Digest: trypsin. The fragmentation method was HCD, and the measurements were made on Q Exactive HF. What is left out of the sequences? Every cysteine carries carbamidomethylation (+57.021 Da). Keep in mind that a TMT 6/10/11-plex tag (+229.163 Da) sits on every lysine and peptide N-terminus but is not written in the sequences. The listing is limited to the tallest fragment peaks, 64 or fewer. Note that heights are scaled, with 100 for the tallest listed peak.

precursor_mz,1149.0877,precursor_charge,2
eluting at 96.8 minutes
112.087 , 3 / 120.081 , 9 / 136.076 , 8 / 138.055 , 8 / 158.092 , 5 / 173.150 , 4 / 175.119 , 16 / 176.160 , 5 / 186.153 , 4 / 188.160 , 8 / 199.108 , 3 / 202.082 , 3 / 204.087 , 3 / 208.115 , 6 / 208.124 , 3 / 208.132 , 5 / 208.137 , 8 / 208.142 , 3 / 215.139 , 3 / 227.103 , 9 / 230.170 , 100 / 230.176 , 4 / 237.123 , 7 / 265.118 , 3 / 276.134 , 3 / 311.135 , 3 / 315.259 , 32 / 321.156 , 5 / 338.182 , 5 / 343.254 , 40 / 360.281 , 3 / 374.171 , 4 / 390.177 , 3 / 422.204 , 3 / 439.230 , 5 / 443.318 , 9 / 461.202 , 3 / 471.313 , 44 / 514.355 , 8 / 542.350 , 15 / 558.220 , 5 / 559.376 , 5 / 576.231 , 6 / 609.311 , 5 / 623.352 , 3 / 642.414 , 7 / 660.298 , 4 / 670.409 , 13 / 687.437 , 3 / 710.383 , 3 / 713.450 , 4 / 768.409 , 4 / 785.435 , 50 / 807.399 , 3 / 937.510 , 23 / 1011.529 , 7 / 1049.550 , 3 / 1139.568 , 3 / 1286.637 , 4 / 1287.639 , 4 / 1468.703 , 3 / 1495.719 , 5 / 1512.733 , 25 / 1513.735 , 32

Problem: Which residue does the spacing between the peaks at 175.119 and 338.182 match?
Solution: The observed gap, 163.063, agrees with the residue mass of tyrosine (Y), 163.063.

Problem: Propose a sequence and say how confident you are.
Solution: IQAQDPEFSDLNSAITYR
Match probability: 0.99

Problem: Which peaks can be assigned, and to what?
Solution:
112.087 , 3 immonium R-NH3 / 120.081 , 9 immonium F / 136.076 , 8 immonium Y / 138.055 , 8 unassigned / 158.092 , 5 y1-NH3 / 173.150 , 4 unassigned / 175.119 , 16 y1 / 176.160 , 5 unassigned / 186.153 , 4 unassigned / 188.160 , 8 unassigned / 199.108 , 3 PE-CO internal / 202.082 , 3 NS internal / 204.087 , 3 unassigned / 208.115 , 6 unassigned / 208.124 , 3 unassigned / 208.132 , 5 unassigned / 208.137 , 8 unassigned / 208.142 , 3 unassigned / 215.139 , 3 IT internal / 227.103 , 9 PE internal / 230.170 , 100 tag ion / 230.176 , 4 unassigned / 237.123 , 7 TY-CO internal / 265.118 , 3 TY internal / 276.134 , 3 unassigned / 311.135 , 3 unassigned / 315.259 , 32 a1 / 321.156 , 5 y2-NH3 / 338.182 , 5 y2 / 343.254 , 40 b1 / 360.281 , 3 unassigned / 374.171 , 4 PEF internal / 390.177 , 3 unassigned / 422.204 , 3 y3-NH3 / 439.230 , 5 y3 / 443.318 , 9 a2 / 461.202 , 3 PEFS internal / 471.313 , 44 b2 / 514.355 , 8 a3 / 542.350 , 15 b3 / 558.220 , 5 unassigned / 559.376 , 5 unassigned / 576.231 , 6 PEFSD internal / 609.311 , 5 unassigned / 623.352 , 3 y5 / 642.414 , 7 a4 / 660.298 , 4 unassigned / 670.409 , 13 b4 / 687.437 , 3 unassigned / 710.383 , 3 y6 / 713.450 , 4 unassigned / 768.409 , 4 b5-NH3 / 785.435 , 50 b5 / 807.399 , 3 y7-NH3 / 937.510 , 23 y8 / 1011.529 , 7 b7 / 1049.550 , 3 unassigned / 1139.568 , 3 y10 / 1286.637 , 4 y11 / 1287.639 , 4 y11 isotope / 1468.703 , 3 unassigned / 1495.719 , 5 y13-NH3 / 1512.733 , 25 y13 / 1513.735 , 32 y13 isotope

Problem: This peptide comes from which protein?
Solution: Cadherin-related family member 5 (CDHR5, Q9HBB8), residues 385 to 402.